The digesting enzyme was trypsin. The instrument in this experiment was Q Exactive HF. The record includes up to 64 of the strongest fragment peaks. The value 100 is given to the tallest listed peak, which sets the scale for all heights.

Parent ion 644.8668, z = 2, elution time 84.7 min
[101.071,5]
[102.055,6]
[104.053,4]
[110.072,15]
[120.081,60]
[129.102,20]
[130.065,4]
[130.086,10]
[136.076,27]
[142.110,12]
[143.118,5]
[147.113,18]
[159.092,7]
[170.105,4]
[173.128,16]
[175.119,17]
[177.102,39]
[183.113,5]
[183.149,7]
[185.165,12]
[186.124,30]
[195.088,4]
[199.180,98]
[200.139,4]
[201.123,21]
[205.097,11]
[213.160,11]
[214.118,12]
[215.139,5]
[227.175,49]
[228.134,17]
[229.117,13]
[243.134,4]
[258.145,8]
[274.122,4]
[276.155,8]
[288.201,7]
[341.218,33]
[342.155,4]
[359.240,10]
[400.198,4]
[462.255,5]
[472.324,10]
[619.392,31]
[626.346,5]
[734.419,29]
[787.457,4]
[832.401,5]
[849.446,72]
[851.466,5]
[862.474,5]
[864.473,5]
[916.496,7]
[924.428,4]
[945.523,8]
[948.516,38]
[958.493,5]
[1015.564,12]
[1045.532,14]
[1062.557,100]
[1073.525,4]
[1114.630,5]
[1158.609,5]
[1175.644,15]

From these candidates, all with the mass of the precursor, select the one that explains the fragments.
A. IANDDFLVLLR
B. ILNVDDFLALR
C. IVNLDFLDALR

Candidate B, ILNVDDFLALR. b and y ions with a match: 4 for A, 12 for B and 8 for C.

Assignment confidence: 0.99
Matched peaks:
y1	175.12
y2	288.20
y3	359.24
y4	472.32
y5	619.39
y6	734.42
y7	849.45
y8	948.52
y9	1062.56
y10	1175.64
b2	227.18
b3	341.22
y9-NH3	1045.53
y10-NH3	1158.61
a2	199.18
internal NV-CO	186.12
internal LN-CO	200.14
internal NV	214.12
internal LN	228.13
imm. F	120.08
Likely interfering peptide: GFTGIFGHVVEGLDLIEK, charge 3, m/z 644.35; its peaks: y1 147.11, b2 205.10, y2 276.16, y7 787.46, y8 916.50, y9 1015.56, y10 1114.63